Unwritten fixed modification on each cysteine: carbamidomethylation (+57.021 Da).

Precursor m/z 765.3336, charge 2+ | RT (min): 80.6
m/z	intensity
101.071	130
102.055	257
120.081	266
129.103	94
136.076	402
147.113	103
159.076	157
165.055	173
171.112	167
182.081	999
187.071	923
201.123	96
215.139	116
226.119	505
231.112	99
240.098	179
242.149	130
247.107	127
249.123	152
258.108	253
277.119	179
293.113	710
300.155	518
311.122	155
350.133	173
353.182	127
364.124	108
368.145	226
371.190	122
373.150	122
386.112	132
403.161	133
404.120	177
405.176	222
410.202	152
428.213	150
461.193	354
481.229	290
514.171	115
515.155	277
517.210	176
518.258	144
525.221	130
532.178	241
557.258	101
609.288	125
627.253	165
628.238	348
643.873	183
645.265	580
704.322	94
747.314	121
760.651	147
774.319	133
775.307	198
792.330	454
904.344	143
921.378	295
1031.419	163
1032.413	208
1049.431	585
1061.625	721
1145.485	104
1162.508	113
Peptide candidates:
* QNCELFEQLGEY (secure)
Calculated monoisotopic mass: 1528.6504 Da | Share of listed intensity explained: 77% | Backbone bonds with an ion: 8 of 11 | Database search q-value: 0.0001 | From protein: Albumin (ALB, P02768) | Residues: 414-425 | Protein's organism: Homo sapiens | Measured neutral mass: 1528.653 Da | Order taken from the database: Q1-E4
Peak annotations: 101.071 = a1+, 102.055 = Imm-E, 120.081 = Imm-F, 136.076 = Imm-Y, 159.076 = internal GE-CO, 171.112 = internal LG, 182.081 = y1+, 187.071 = internal GE, 240.098 = internal EQ-H2O, 242.149 = internal QL, 249.123 = internal FE-CO, 258.108 = internal EQ, 277.119 = internal FE, 293.113 = y2-H2O+, 300.155 = internal LGE, 311.122 = y2+, 350.133 = y3-H2O+, 353.182 = internal EQL-H2O, 368.145 = y3+, 371.190 = internal EQL, 386.112 = b3-NH3+, 403.161 = internal CEL, 404.120 = internal NCE, 405.176 = internal FEQ, 428.213 = internal EQLG, 481.229 = y4+, 514.171 = b4-H2O+, 515.155 = b4-NH3+, 517.210 = internal NCEL, 518.258 = internal LFEQ, 532.178 = b4+, 609.288 = y5+, 627.253 = b5-H2O+, 628.238 = b5-NH3+, 645.265 = b5+, 774.319 = b6-H2O+, 775.307 = b6-NH3+, 792.330 = b6+, 904.344 = b7-NH3+, 921.378 = b7+, 1031.419 = b8-H2O+, 1032.413 = b8-NH3+, 1049.431 = b8+, 1145.485 = b9-NH3+, 1162.508 = b9+

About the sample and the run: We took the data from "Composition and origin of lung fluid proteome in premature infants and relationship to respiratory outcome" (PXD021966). The sample was sourced from Homo sapiens. Global proteomics of tracheal aspirate and plasma from intubated extremely premature infants with lung injury, to find the composition and origin of lung fluid proteins and candidate biomarkers of later respiratory outcome. This deposit contains tracheal aspirate and plasma runs from different infants. The peptides result from digestion with trypsin. Instrument: Q Exactive; fragmentation: HCD.